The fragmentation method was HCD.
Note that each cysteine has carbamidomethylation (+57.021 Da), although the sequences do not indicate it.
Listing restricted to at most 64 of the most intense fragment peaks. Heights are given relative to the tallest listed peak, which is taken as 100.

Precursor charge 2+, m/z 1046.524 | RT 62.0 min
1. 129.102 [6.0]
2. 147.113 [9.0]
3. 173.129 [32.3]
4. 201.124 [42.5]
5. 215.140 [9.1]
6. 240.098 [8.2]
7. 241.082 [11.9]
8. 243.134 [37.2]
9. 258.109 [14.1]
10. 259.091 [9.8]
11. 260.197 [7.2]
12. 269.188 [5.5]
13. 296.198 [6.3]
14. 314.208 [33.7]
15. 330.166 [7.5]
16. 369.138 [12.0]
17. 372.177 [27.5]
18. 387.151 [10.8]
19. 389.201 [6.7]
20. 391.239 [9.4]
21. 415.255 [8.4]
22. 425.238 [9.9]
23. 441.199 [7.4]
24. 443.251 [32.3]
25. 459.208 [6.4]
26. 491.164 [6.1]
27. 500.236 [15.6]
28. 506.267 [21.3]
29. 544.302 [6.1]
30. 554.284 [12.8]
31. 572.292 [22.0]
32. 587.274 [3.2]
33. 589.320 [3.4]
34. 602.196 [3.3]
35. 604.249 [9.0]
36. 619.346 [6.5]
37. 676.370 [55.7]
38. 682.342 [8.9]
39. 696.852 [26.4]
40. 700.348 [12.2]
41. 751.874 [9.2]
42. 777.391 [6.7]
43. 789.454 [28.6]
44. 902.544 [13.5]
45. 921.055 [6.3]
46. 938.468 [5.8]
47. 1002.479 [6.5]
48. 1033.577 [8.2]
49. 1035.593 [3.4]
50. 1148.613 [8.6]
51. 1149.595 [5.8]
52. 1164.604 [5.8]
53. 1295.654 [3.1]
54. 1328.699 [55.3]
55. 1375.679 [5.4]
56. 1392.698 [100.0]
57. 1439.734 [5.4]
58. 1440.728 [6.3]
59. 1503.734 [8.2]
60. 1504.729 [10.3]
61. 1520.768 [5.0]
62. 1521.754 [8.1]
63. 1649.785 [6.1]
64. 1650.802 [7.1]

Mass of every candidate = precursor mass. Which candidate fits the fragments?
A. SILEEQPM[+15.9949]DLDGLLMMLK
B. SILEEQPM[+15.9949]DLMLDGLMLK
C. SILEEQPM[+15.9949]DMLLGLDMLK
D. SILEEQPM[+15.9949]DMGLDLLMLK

C
Counting the matched b and y ions gives 15 for A, 17 for B, 20 for C and 16 for D.

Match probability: 90%
Next best: SILEEQPMDM[+15.9949]LLGLDMLK (confidence 10%)
Peak identities for the leading candidate: 1392.698 is y(12), 676.370 is y(6), 1328.699 is y(12)-CH4SO, 201.124 is b(2), 243.134 is internal LE, 314.208 is b(3), 443.251 is b(4), 173.129 is a(2), 789.454 is y(7), 372.177 is internal LEE, 696.852 is y(12)^2, 572.292 is b(5), 506.267 is y(4), 500.236 is internal LEEQ, 258.109 is internal EQ, 902.544 is y(8), 554.284 is b(5)-H2O, 700.348 is b(6), 369.138 is internal EEQ-H2O, 241.082 is internal EE-H2O, 387.151 is internal EEQ, 1504.729 is y(13)-NH3+i, 425.238 is b(4)-H2O, 259.091 is internal EE, 391.239 is y(3), 751.874 is y(13)-H2O^2, 215.140 is internal LE-CO, 604.249 is internal PM[+15.9949]DML, 147.113 is y(1), 682.342 is b(6)-H2O, 1148.613 is y(10), 415.255 is a(4), 1503.734 is y(13)-NH3, 240.098 is internal EQ-H2O, 1033.577 is y(9), 260.197 is y(2), 1650.802 is y(14)+i, 619.346 is y(5), 296.198 is b(3)-H2O, 491.164 is internal PM[+15.9949]DM, 1649.785 is y(14), 544.302 is a(5), 129.102 is y(1)-H2O, 1375.679 is y(12)-NH3, 1520.768 is y(13), 1295.654 is y(11)